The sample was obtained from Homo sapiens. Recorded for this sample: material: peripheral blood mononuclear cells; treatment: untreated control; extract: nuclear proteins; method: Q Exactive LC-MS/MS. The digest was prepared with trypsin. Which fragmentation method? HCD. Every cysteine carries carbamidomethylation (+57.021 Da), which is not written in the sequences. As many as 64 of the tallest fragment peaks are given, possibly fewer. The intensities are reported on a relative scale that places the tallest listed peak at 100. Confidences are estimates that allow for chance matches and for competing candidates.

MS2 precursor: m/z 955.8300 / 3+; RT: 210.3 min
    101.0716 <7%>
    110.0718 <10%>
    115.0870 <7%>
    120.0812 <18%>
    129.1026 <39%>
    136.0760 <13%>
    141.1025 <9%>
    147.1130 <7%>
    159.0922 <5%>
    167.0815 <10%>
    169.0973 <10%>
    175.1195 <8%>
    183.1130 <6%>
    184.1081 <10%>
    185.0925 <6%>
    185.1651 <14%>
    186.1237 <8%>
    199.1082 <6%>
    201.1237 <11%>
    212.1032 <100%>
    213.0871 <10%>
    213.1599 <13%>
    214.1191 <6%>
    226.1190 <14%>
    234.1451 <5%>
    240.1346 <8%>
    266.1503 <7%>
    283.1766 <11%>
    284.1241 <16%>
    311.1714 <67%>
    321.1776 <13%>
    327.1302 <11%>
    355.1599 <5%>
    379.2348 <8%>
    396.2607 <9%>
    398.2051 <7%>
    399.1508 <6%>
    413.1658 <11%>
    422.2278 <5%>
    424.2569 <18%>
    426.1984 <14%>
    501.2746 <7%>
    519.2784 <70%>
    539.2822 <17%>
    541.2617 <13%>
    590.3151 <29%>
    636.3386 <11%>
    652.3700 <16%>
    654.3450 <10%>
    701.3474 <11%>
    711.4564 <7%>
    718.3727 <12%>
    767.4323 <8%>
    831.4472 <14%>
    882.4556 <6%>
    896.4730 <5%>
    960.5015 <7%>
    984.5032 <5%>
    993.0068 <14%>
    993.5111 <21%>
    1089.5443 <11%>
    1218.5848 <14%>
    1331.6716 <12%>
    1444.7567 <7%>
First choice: IDPNVLLDPADEKLLEEEIQAPTSSK with an M+1 precursor, 90%
Modifications: none; Calculated mass: 2863.4702 Da; Share of listed intensity explained: 56%; Bonds covered: 15 of 25; Protein match: RNA polymerase II-associated factor 1 homolog (PAF1, Q8N7H5); Position in protein: 94-119; Species: Homo sapiens
Interpreted peaks:
    101.0716 <7%> "Q immonium"
    110.0718 <10%> "none"
    115.0870 <7%> "none"
    120.0812 <18%> "none"
    129.1026 <39%> "y(1)-H2O"
    136.0760 <13%> "none"
    141.1025 <9%> "none"
    147.1130 <7%> "y(1)"
    159.0922 <5%> "none"
    167.0815 <10%> "none"
    169.0973 <10%> "none"
    175.1195 <8%> "none"
    183.1130 <6%> "none"
    184.1081 <10%> "none"
    185.0925 <6%> "none"
    185.1651 <14%> "none"
    186.1237 <8%> "none"
    199.1082 <6%> "none"
    201.1237 <11%> "a(2)"
    212.1032 <100%> "none"
    213.0871 <10%> "none"
    213.1599 <13%> "none"
    214.1191 <6%> "none"
    226.1190 <14%> "none"
    234.1451 <5%> "y(2)"
    240.1346 <8%> "none"
    266.1503 <7%> "none"
    283.1766 <11%> "none"
    284.1241 <16%> "internal DPA"
    311.1714 <67%> "internal PNV"
    321.1776 <13%> "y(3)"
    327.1302 <11%> "internal DPN"
    355.1599 <5%> "none"
    379.2348 <8%> "none"
    396.2607 <9%> "none"
    398.2051 <7%> "internal QAPT"
    399.1508 <6%> "internal DPAD"
    413.1658 <11%> "internal PADE"
    422.2278 <5%> "y(4)"
    424.2569 <18%> "internal PNVL"
    426.1984 <14%> "internal DPNV"
    501.2746 <7%> "none"
    519.2784 <70%> "y(5)"
    539.2822 <17%> "b(5)"
    541.2617 <13%> "internal PADEK"
    590.3151 <29%> "y(6)"
    636.3386 <11%> "none"
    652.3700 <16%> "b(6)"
    654.3450 <10%> "internal PADEKL"
    701.3474 <11%> "y(7)-NH3"
    711.4564 <7%> "none"
    718.3727 <12%> "y(7)"
    767.4323 <8%> "none"
    831.4472 <14%> "none"
    882.4556 <6%> "none"
    896.4730 <5%> "none"
    960.5015 <7%> "y(9)"
    984.5032 <5%> "y(18)-NH3++"
    993.0068 <14%> "y(18)++"
    993.5111 <21%> "y(18)++ isotope"
    1089.5443 <11%> "y(10)"
    1218.5848 <14%> "y(11)"
    1331.6716 <12%> "y(12)"
    1444.7567 <7%> "y(13)"